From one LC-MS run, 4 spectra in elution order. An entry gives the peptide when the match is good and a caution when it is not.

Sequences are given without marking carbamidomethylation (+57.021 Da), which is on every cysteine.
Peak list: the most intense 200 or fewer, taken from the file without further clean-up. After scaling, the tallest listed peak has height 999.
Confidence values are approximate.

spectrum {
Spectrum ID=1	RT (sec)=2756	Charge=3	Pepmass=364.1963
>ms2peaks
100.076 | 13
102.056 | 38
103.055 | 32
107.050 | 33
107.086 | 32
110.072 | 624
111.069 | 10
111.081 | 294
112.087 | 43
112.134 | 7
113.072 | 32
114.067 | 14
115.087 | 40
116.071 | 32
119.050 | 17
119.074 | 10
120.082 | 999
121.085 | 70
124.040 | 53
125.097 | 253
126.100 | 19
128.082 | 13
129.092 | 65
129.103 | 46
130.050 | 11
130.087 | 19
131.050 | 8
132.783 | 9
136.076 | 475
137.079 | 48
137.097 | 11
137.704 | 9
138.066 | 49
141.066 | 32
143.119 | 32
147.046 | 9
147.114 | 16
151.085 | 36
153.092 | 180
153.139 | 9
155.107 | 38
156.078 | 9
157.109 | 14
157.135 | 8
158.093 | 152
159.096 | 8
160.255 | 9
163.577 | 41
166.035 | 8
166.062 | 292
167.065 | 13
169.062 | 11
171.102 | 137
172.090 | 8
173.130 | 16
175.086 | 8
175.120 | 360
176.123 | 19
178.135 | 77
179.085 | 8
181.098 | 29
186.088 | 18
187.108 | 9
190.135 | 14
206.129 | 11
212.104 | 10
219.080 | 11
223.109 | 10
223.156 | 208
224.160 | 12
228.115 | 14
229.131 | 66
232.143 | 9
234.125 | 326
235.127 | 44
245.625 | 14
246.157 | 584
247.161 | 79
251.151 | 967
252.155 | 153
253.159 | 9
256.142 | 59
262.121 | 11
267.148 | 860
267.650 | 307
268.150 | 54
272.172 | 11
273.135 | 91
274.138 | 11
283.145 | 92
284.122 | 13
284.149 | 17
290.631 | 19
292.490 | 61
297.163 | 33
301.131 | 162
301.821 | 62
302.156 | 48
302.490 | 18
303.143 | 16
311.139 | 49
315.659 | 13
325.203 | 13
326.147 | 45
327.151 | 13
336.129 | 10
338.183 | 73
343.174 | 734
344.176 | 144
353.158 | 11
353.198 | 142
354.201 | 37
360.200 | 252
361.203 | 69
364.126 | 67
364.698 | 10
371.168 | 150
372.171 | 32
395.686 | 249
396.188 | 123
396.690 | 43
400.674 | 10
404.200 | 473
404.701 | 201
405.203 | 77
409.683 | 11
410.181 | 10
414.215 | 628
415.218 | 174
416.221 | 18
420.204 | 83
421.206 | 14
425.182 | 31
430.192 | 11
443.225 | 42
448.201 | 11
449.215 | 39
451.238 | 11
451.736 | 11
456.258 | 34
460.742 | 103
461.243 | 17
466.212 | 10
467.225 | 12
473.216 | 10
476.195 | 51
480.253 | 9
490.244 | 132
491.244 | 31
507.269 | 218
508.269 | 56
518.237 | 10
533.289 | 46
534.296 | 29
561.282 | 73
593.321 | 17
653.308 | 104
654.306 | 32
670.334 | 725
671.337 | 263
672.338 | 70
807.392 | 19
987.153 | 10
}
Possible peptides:
1. (ac)-KLHYFNAR (confidence 80%)
2. K(ac)LHYFNAR (confidence 5%)
Positional isomers that this scan does not fully resolve.
Observed mass: 1089.567 Da
Peak annotations (best match):
110.072	immonium H
112.087	immonium R-NH3
120.082	immonium F
121.085	immonium F iso1
136.076	immonium Y
137.079	immonium Y iso1
143.119	a(1)
157.109	y(1)-H2O
158.093	y(1)-NH3
159.096	y(1)-NH3 iso1
172.090	y(3)-NH3^2
175.120	y(1)
176.123	y(1) iso1
186.088	internal-NA
223.156	internal-LH-CO
224.160	internal-LH-CO iso1
229.131	y(2)-NH3
234.125	internal-FN-CO
235.127	internal-FN-CO iso1
245.625	y(4)-NH3^2
246.157	y(2)
247.161	y(2) iso1
251.151	internal-LH
252.155	internal-LH iso1
253.159	internal-LH iso2
262.121	internal-FN
273.135	internal-HY-CO
274.138	internal-HY-CO iso1
283.145	internal-YF-CO
284.149	internal-YF-CO iso1
301.131	internal-HY
311.139	internal-YF
343.174	y(3)-NH3
344.176	y(3)-NH3 iso1
360.200	y(3)
361.203	y(3) iso1
395.686	y(6)-NH3^2
396.188	y(6)-NH3^2 iso1
396.690	y(6)-NH3^2 iso2
404.200	y(6)^2
404.701	y(6)^2 iso1
405.203	y(6)^2 iso2
414.215	b(6)-H2O^2
425.182	internal-YFN
448.201	internal-HYF
460.742	y(7)^2
461.243	y(7)^2 iso1
490.244	y(4)-NH3
491.244	y(4)-NH3 iso1
507.269	y(4)
508.269	y(4) iso1
561.282	internal-LHYF
653.308	y(5)-NH3
654.306	y(5)-NH3 iso1
670.334	y(5)
671.337	y(5) iso1
672.338	y(5) iso2
807.392	y(6)

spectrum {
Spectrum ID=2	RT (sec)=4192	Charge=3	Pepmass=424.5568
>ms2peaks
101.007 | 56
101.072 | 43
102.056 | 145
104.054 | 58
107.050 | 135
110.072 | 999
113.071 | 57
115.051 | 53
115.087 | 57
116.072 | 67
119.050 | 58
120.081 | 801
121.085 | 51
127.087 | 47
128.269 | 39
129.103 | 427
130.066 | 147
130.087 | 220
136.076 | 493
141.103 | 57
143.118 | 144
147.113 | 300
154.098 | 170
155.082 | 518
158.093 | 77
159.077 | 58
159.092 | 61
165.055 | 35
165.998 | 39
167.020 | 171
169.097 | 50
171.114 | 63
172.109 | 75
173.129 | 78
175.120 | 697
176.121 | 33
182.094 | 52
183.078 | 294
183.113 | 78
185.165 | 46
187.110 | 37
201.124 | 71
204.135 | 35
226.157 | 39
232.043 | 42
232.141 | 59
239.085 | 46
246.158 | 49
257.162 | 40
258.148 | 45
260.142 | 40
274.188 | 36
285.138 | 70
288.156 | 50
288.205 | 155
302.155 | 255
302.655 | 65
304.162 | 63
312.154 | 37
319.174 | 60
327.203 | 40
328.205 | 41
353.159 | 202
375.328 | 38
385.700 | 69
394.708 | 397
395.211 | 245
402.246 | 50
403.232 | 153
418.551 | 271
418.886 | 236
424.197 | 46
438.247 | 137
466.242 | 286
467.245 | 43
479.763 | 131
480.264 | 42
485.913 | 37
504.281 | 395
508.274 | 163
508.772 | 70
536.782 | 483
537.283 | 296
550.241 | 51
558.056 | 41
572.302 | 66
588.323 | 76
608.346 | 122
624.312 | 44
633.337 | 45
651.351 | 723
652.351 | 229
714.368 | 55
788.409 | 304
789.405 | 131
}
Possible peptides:
1. QAGGGIHFTVER (confidence 99%)
Formula: C55H86N18O17
Observed mass: 1270.649 Da
Residues whose order the peaks leave open: G5-I6
Peak annotations:
101.072	a(1)
102.056	immonium E
110.072	immonium H
115.051	internal-GG
120.081	immonium F
121.085	immonium F iso1
143.118	internal-GI-CO
158.093	y(1)-NH3
171.114	internal-GI
172.109	a(2)
173.129	internal-TV-CO
175.120	y(1)
176.121	y(1) iso1
182.094	b(2)-H2O
183.078	b(2)-NH3
183.113	internal-TV-H2O
201.124	internal-TV
285.138	internal-HF
302.155	b(7)-H2O^2
302.655	b(7)-H2O^2 iso1
304.162	y(2)
353.159	b(5)-H2O
385.700	y(6)-H2O^2
394.708	y(6)^2
395.211	y(6)^2 iso1
403.232	y(3)
418.551	p-H2O^3
418.886	p-H2O^3 iso1
466.242	b(6)-H2O
467.245	b(6)-H2O iso1
479.763	y(8)^2
480.264	y(8)^2 iso1
504.281	y(4)
508.274	y(9)^2
508.772	y(9)^2 iso1
536.782	y(10)^2
537.283	y(10)^2 iso1
572.302	y(11)^2
633.337	y(5)-H2O
651.351	y(5)
652.351	y(5) iso1
788.409	y(6)
789.405	y(6) iso1

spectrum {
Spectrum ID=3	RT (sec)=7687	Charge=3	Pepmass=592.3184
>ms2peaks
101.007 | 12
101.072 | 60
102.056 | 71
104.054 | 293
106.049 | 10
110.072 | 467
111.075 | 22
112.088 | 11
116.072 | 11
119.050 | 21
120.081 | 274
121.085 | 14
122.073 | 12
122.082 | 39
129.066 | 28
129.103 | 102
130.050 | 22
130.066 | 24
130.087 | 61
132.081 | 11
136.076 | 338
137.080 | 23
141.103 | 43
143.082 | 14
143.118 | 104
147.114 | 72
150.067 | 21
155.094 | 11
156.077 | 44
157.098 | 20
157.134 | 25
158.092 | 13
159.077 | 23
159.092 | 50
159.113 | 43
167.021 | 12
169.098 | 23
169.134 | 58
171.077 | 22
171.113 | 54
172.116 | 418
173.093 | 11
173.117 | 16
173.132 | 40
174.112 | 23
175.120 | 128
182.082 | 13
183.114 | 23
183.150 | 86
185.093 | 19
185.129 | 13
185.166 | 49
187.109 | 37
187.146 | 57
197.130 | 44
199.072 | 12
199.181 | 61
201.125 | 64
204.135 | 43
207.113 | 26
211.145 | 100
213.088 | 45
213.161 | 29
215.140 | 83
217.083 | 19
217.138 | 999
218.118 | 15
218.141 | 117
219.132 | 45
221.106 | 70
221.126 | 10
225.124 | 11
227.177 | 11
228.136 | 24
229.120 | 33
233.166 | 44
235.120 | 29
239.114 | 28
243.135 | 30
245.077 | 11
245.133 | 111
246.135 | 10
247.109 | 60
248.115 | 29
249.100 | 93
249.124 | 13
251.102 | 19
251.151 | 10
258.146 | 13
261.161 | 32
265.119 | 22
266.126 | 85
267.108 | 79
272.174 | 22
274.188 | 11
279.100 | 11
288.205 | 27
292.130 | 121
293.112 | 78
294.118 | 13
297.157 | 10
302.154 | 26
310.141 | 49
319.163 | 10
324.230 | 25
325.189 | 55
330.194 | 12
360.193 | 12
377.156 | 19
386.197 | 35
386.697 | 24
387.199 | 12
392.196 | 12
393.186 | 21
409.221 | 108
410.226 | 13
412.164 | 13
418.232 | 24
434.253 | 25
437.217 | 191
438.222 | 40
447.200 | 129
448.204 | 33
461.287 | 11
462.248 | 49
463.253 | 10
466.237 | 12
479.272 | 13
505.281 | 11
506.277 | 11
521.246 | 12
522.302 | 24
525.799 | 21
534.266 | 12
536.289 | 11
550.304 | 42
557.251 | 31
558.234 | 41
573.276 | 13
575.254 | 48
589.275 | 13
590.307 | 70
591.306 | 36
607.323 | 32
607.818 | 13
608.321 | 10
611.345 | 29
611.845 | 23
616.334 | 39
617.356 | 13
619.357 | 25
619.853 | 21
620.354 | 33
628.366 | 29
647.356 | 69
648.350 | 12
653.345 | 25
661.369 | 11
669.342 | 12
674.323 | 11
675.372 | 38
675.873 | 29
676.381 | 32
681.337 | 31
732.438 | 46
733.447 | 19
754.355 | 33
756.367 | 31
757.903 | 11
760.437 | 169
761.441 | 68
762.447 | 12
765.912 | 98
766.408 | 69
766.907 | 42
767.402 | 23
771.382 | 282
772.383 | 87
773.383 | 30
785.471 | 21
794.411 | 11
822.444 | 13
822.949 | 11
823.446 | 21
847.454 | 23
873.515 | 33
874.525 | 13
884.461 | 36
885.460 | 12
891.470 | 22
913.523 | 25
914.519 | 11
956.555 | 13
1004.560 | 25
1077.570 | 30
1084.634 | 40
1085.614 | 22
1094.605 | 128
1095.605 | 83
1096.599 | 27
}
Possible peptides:
1. MIGLEHPLIPVQHQY (confidence 99%)
Formula: C82H127N21O21S
Observed mass: 1773.933 Da
Residues whose order the peaks leave open: L4-E5, P7-L8
Peak annotations:
101.072	immonium Q
102.056	immonium E
104.054	immonium M
110.072	immonium H
111.075	immonium H iso1
136.076	immonium Y
137.080	immonium Y iso1
143.118	internal-IG-CO
169.134	internal-PV-CO
171.113	internal-IG
182.082	y(1)
183.150	internal-PL-CO
197.130	internal-PV
199.181	internal-LI-CO
211.145	internal-PL
215.140	internal-LE-CO
217.138	a(2)
218.141	a(2) iso1
225.124	internal-LE-H2O
227.177	internal-LI
228.136	internal-VQ
235.120	internal-HP
239.114	internal-EH-CO
243.135	internal-LE
245.133	b(2)
246.135	b(2) iso1
249.100	internal-EH-H2O
266.126	internal-QH
267.108	internal-EH
292.130	y(2)-H2O
293.112	y(2)-NH3
294.118	y(2)-NH3 iso1
302.154	b(3)
310.141	y(2)
324.230	internal-PLI
325.189	internal-PVQ
386.197	y(6)^2
386.697	y(6)^2 iso1
387.199	y(6)^2 iso2
437.217	internal-GLEH
438.222	internal-GLEH iso1
447.200	y(3)
448.204	y(3) iso1
461.287	internal-HPLI
462.248	internal-PVQH
463.253	internal-PVQH iso1
557.251	y(4)-H2O
558.234	y(4)-NH3
575.254	y(4)
590.307	internal-PVQHQ
591.306	internal-PVQHQ iso1
616.334	y(10)^2
653.345	a(6)
674.323	y(5)
681.337	b(6)
754.355	y(6)-NH3
765.912	y(13)^2
766.408	y(13)^2 iso1
766.907	y(13)^2 iso2
767.402	y(13)^2 iso3
771.382	y(6)
772.383	y(6) iso1
773.383	y(6) iso2
822.444	y(14)^2
822.949	y(14)^2 iso1
823.446	y(14)^2 iso2
884.461	y(7)
885.460	y(7) iso1
891.470	b(8)
1004.560	b(9)
1077.570	y(9)-NH3
1094.605	y(9)
1095.605	y(9) iso1

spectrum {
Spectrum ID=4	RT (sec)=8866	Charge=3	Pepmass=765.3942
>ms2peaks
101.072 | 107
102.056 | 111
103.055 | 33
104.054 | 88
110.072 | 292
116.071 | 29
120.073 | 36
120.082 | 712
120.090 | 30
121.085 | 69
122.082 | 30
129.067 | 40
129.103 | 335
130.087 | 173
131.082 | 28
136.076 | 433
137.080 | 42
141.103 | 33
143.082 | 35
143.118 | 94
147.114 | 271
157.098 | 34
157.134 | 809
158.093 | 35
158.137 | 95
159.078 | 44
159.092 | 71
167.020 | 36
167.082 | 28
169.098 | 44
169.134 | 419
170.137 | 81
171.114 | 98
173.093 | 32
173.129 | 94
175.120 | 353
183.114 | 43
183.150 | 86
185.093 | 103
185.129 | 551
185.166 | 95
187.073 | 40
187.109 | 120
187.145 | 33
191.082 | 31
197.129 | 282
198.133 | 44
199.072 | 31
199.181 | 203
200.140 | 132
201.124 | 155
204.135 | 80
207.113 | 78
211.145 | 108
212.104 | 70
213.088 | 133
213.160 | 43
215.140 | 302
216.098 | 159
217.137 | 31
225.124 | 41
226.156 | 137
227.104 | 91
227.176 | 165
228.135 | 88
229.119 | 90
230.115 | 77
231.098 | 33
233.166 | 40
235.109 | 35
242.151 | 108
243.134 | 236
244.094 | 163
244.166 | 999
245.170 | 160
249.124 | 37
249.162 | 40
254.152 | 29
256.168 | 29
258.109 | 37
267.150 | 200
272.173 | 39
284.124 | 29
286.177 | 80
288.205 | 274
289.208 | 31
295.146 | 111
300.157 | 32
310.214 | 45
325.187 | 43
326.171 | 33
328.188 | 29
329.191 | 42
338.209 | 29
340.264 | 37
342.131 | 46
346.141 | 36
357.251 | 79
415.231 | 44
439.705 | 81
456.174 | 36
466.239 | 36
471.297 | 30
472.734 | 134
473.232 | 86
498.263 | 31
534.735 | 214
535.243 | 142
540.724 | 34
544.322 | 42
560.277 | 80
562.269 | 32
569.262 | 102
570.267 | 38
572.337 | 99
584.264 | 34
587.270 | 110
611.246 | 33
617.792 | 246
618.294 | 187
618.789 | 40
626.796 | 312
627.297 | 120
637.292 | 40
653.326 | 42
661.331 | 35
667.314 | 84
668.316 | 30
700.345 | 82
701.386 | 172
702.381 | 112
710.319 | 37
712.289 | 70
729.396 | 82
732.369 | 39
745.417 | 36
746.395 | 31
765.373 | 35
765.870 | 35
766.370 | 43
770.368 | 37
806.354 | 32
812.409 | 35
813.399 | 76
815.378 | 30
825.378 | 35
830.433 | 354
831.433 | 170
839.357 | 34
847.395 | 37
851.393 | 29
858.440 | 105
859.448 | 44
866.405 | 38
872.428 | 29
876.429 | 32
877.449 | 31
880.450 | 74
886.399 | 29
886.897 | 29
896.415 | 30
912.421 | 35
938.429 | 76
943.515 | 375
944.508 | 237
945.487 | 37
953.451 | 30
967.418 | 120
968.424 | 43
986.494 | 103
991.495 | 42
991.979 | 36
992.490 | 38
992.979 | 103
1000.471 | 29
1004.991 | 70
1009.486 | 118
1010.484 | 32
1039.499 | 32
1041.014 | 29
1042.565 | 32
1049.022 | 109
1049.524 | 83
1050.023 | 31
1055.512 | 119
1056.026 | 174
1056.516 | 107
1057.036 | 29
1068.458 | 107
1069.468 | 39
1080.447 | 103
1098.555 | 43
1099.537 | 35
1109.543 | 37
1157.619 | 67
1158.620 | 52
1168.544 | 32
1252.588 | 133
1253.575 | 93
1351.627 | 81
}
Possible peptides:
1. ALTGAESHELQDVLEETNIPK (confidence 99%)
Formula: C98H160N26O37
Observed mass: 2293.161 Da
Residues whose order the peaks leave open: A1-L2, G4-E9, L10-Q11
Peak annotations:
101.072	immonium Q
102.056	immonium E
110.072	immonium H
129.103	y(1)-H2O
130.087	y(1)-NH3
147.114	y(1)
157.134	a(2)
158.137	a(2) iso1
185.129	b(2)
212.104	internal-TGA-H2O
226.156	y(2)-H2O
230.115	internal-TGA
244.166	y(2)
245.170	y(2) iso1
258.109	internal-GAE
286.177	b(3)
325.187	b(4)-H2O
328.188	internal-DVL
357.251	y(3)
439.705	b(9)-H2O^2
471.297	y(4)
560.277	b(11)-H2O^2
572.337	y(5)
617.792	b(12)-H2O^2
618.294	b(12)-H2O^2 iso1
626.796	b(12)^2
627.297	b(12)^2 iso1
701.386	y(6)
812.409	y(7)-H2O
813.399	y(7)-NH3
830.433	y(7)
831.433	y(7) iso1
896.415	b(9)
943.515	y(8)
991.495	b(10)-H2O
992.490	b(10)-H2O iso1
1004.991	y(18)^2
1055.512	y(19)^2
1157.619	y(10)
1158.620	y(10) iso1
1252.588	b(12)

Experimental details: The sample analysed here came from Homo sapiens. The sample: method: Q Exactive, LC-MS/MS. Ion dissociation was performed by HCD.